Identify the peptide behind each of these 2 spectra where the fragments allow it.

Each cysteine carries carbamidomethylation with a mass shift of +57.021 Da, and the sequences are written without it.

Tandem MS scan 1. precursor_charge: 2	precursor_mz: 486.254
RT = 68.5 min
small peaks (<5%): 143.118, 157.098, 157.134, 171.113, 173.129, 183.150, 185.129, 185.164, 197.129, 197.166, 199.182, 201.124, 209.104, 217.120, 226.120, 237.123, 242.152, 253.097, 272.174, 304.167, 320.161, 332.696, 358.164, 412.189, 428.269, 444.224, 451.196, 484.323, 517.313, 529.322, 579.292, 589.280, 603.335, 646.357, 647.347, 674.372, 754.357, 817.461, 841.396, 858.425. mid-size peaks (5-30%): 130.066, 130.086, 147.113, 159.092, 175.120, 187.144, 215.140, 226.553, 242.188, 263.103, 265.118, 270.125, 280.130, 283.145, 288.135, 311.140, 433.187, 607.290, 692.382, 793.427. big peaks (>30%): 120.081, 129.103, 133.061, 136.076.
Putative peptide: LKWTYFN 0.99
Assignments: 120.081 = F immonium | 133.061 = y1 | 136.076 = Y immonium | 280.130 = y2 | 283.145 = int. YF-CO | 159.092 = W immonium | 242.188 = b2 | 263.103 = y2-NH3 | 270.125 = int. WT-H2O | 311.140 = int. YF | 288.135 = int. WT | 265.118 = int. TY | 692.382 = b5 | 858.425 = y6 | 428.269 = b3 | 237.123 = int. TY-CO | 529.322 = b4 | 412.189 = int. TYF | 674.372 = b5-H2O | 841.396 = y6-NH3

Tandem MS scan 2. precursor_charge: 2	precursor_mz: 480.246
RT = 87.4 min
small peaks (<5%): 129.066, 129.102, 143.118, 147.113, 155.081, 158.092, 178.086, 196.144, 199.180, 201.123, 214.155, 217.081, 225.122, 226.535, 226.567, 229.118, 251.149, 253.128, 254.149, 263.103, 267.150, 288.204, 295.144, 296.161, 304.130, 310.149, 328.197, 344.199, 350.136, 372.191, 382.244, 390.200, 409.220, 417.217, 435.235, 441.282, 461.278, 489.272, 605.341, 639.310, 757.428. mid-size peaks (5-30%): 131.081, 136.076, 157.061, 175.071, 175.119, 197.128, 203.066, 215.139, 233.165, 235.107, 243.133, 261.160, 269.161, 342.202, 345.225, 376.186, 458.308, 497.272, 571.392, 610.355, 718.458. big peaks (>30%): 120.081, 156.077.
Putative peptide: SDFLDILH 0.65 / SDFLDIIH 0.30
The sequence fits with Ile and with Leu.
Assignments for the leading candidate: 120.081 = F immonium | 156.077 = y1 | 269.161 = y2 | 175.071 = a2 | 203.066 = b2 | 233.165 = int. FL-CO | 497.272 = y4 | 376.186 = int. DFL | 610.355 = y5 | 261.160 = int. FL | 342.202 = int. LDI | 235.107 = int. DF-CO | 229.118 = int. LD | 757.428 = y6 | 382.244 = y3 | 350.136 = b3 | 201.123 = int. LD-CO | 489.272 = int. FLDI | 251.149 = y2-H2O | 263.103 = int. DF

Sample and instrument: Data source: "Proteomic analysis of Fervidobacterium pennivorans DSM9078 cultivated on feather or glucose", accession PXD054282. The specimen is from Fervidobacterium pennivorans DSM 9078. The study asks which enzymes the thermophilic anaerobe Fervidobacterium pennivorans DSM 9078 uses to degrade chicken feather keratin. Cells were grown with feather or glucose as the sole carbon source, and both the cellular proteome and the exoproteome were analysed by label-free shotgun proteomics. The proteins underwent trypsin digestion. The instrument was Orbitrap Exploris 480.